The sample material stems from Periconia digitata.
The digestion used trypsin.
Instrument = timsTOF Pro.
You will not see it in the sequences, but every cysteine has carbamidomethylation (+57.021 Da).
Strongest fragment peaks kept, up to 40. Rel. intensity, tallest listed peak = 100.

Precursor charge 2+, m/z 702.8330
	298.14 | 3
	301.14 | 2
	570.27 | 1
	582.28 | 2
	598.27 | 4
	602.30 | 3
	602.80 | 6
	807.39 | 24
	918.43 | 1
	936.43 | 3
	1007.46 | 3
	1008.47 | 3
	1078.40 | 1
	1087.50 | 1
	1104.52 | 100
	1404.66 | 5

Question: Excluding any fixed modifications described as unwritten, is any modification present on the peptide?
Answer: Nope.

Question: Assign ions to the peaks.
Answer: y5 (582.28), y7 (807.39), y8 (936.43), y9 (1007.46), y10 (1104.52), y11^2 (602.30), b3 (301.14), b6 (598.27), y8-H2O (918.43), y10-NH3 (1087.50), prec (1404.66), y9+i (1008.47)

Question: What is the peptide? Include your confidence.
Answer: SNVPAEPQNYSAK
Confidence: near certain
Other contenders: none close

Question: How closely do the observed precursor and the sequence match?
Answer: The computed m/z is 702.8413; the error is therefore -11.9 ppm.

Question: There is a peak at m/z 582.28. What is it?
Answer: Identity of m/z 582.28: y5 - the last 5 residues (NYSAK), charge 1+.

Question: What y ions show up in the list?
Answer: y5, y7, y8, y9, y10 and y11.